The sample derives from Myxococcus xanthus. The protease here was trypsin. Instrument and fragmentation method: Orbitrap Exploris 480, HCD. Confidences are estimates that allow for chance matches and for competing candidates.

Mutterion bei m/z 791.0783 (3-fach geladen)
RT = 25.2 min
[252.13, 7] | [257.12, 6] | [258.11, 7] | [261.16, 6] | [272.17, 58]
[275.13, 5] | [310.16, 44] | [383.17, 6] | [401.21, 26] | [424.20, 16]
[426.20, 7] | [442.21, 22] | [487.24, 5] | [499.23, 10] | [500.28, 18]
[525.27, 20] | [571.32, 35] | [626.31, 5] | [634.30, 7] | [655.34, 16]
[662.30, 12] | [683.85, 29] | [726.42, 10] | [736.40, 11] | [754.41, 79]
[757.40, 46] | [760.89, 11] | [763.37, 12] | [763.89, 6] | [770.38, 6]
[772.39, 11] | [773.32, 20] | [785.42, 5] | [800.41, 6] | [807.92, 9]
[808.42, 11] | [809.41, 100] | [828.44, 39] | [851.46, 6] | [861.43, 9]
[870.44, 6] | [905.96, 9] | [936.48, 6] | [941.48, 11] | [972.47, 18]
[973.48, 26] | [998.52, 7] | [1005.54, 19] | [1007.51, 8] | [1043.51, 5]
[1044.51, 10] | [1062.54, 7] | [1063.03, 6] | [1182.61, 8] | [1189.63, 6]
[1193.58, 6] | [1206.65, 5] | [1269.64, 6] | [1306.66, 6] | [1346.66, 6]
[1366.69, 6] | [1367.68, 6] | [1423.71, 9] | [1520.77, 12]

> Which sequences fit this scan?
#1 KTPAAGEVPPGPSK[Biotin]AWAVEPR | 0.90

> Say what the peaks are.
- y2, 272.17
- y3, 401.21
- y4, 500.28
- y5, 571.32
- y6, 757.40
- y7, 828.44
- y8, 1182.61
- y9, 1269.64
- y10, 1366.69
- y10++, 683.85
- y11, 1423.71
- y12, 1520.77
- y12++, 760.89
- y13++, 809.41
- b7, 655.34
- b8, 754.41
- b9, 851.46
- b11, 1005.54
- b13, 1189.63
- b15++, 807.92
- b17++, 936.48
- y9-H2O++, 626.31
- y13-H2O++, 800.41
- y19-H2O++, 1062.54
- y19-NH3++, 1063.03
- b8-H2O, 736.40
- b14-NH3++, 763.89
- a8, 726.42
- int(PPG), 252.13
- int(SK[Biotin]-H2O), 424.20
- int(SK[Biotin]), 442.21
- int(PAAGEV), 525.27
- b15++ iso1, 808.42

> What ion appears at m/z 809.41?
m/z 809.41, ion y13++, the last 13 residues (PPGPSKAWAVEPR), charge 2+.

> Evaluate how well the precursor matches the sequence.
m/z calculated: 791.0791. Resulting error: -1.0 ppm.